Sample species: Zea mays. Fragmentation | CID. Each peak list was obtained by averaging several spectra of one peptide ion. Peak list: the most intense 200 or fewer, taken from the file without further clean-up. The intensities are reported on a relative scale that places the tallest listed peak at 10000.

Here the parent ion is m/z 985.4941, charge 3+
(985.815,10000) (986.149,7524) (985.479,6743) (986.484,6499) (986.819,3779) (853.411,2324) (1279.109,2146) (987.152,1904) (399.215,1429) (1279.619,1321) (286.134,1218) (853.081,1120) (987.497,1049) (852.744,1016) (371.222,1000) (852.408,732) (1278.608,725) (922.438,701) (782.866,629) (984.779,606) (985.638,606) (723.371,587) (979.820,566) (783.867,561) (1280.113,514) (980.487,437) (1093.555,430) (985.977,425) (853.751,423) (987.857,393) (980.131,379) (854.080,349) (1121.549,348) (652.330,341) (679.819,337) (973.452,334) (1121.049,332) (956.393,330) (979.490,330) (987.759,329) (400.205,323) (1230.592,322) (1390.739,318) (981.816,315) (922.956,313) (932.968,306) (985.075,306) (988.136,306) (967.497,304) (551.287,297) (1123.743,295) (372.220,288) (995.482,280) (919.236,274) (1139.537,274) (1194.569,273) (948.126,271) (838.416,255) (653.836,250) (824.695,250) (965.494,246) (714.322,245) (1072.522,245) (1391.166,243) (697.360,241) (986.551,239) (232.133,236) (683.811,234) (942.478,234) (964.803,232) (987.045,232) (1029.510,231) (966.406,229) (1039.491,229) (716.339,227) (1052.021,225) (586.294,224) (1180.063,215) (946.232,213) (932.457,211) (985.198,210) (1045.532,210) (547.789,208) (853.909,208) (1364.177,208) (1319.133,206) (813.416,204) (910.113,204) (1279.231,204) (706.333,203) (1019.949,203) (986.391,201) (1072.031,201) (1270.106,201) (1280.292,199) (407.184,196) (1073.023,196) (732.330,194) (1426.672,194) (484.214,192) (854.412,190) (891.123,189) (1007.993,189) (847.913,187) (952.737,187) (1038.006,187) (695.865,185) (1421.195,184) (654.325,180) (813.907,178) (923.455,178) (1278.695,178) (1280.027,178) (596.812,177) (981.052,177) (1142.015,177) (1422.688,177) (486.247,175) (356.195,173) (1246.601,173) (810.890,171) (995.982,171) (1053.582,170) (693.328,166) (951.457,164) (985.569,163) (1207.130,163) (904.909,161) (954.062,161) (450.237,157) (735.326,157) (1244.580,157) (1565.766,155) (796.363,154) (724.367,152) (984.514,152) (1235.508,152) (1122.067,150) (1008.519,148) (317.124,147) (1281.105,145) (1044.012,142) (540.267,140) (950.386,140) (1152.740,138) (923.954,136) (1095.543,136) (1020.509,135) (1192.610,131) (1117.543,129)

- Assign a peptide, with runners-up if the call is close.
  LDGLPAM[Oxidation]VQAVHSNDPTVQLEATTQFR - very strong, 99%

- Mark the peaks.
  450.237 is y3 | 551.287 is y4 | 652.330 is y5 | 723.371 is y6 | 852.408 is y7 | 965.494 is y8 | 1093.555 is y9 | 1192.610 is y10 | 596.812 is y10++ | 1390.739 is y12 | 695.865 is y12++ | 922.438 is y16++ | 1121.049 is y20++ | 1194.569 is y21++ | 1278.608 is y23++ | 1421.195 is y26++ | 286.134 is b3 | 399.215 is b4 | 714.322 is b7 | 813.416 is b8 | 782.866 is b15++ | 995.482 is b19++ | 1052.021 is b20++ | 706.333 is y6-NH3 | 1246.601 is y23-CH4SO++ | 1270.106 is y23-NH3++ | 1230.592 is b12-H2O | 716.339 is b14-H2O++ | 922.956 is b18-NH3++ | 1244.580 is b24-NH3++ | 371.222 is a4 | 979.490 is precursor-H2O+++ | 985.479 is precursor+++ | 372.220 is a4 isotope | 724.367 is y6 isotope | 923.455 is b18-NH3++ isotope | 923.954 is b18-NH3++ 2nd isotope | 979.820 is precursor-H2O+++ isotope | 985.815 is precursor+++ isotope | 986.149 is precursor+++ 2nd isotope | 986.484 is precursor+++ 3rd isotope | 995.982 is b19++ isotope | 1121.549 is y20++ isotope | 1122.067 is y20++ 2nd isotope | 1279.109 is y23++ isotope | 1279.619 is y23++ 2nd isotope | 1280.113 is y23++ 3rd isotope

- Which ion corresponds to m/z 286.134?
  Identity of m/z 286.134: b3 - the first 3 residues (LDG), charge 1+.